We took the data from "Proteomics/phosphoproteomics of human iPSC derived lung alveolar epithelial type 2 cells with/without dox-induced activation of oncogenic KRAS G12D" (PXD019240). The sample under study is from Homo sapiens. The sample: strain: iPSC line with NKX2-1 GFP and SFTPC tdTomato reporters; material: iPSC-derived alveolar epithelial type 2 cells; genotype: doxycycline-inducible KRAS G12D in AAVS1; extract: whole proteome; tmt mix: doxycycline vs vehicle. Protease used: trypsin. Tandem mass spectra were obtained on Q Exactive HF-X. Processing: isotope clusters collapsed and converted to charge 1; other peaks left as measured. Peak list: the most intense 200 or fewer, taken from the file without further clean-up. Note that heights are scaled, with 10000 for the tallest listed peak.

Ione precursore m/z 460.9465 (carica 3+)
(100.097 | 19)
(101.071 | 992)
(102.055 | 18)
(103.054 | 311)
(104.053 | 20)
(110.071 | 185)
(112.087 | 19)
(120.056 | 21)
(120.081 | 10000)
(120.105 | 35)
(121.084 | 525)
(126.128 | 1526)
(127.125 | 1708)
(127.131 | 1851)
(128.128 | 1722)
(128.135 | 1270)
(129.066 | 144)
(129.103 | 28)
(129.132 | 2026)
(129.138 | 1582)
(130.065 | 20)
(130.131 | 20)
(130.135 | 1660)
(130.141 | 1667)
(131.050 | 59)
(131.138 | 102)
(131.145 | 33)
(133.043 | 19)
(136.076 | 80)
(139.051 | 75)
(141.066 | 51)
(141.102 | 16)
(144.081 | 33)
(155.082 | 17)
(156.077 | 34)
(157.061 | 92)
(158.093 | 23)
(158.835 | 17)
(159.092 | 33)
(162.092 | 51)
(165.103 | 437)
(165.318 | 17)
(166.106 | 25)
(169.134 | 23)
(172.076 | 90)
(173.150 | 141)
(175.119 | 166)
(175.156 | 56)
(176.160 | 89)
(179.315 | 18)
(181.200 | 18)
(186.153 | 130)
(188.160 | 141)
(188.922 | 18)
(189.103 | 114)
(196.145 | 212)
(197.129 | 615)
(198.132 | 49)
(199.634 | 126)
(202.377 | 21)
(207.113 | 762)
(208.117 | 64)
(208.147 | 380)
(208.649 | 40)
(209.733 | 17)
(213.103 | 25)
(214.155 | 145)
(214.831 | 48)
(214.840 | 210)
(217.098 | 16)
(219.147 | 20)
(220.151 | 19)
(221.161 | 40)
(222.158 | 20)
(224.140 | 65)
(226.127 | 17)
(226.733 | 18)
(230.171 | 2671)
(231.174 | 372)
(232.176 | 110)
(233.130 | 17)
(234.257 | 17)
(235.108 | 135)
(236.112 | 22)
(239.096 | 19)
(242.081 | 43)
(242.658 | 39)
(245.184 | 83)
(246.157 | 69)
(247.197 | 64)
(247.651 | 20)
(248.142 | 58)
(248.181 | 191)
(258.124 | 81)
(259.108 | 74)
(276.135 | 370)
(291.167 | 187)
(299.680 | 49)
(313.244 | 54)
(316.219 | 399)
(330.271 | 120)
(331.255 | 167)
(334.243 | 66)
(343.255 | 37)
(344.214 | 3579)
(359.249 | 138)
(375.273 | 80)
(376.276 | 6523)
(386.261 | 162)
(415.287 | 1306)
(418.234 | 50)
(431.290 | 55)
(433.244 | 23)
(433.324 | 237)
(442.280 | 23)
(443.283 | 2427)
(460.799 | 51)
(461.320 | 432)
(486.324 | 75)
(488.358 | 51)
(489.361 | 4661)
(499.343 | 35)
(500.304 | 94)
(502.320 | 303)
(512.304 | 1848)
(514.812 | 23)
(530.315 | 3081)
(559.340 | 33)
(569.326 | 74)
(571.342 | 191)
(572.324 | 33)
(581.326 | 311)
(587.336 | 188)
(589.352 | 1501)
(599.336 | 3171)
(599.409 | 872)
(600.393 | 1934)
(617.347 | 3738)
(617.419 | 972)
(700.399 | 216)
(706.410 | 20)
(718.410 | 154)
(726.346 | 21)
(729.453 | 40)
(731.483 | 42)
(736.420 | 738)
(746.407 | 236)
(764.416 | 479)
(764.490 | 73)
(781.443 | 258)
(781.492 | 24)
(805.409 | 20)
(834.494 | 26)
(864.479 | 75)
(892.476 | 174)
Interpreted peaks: imm(F) at 120.081, y1 at 376.276, y2 at 489.361, b4 at 617.347, b1 at 344.214, b4-H2O at 599.336, b3 at 530.315, intact tag at 230.171, b2 at 443.283, reporter ion at 129.132, y3-NH3 at 600.393, reporter ion at 127.131, b3-H2O at 512.304, reporter ion at 128.128, reporter ion at 127.125, reporter ion at 130.141, reporter ion at 130.135, reporter ion at 129.138, reporter ion at 126.128, a4 at 589.352, a2 at 415.287, reporter ion at 128.135, imm(Q) at 101.071, y3 at 617.419, y3-H2O at 599.409, int SF-CO at 207.113, a5 at 736.420, imm(F) 13C at 121.084, b5 at 764.416, a1 at 316.219, intact tag 13C at 231.174, int FQ at 276.135, a3 at 502.320, b5-H2O at 746.407, b6 at 892.476, y1-NH3 at 359.249, int SF at 235.108, intact tag 13C2 at 232.176, reporter ion at 131.138, y2²⁺ at 245.184, a6 at 864.479, y4 at 764.490, int SF-CO 13C at 208.117, int FQ-CO at 248.142, reporter ion at 131.145, y5-NH3 at 834.494, int SF 13C at 236.112, reporter ion at 130.131, int SF-H2O at 217.098
Top candidate: [TMT6plex]-NVSSFQLK[TMT6plex] (prob. 99%)
Modified residues: a TMT 6/10/11-plex tag on the N-terminus and a TMT 6/10/11-plex tag on K8
Chemical formula: C57[13C]8H107N13[15N]2O17
Precursor error: -0.1 ppm
Intensity explained: 88%
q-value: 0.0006
From protein: SWI/SNF-related matrix-associated actin-dependent regulator of chromatin subfamily A member 1 (SMARCA1, P28370)
Residues: 60-67
Protein's organism: Homo sapiens
Measured neutral mass: 1379.818 Da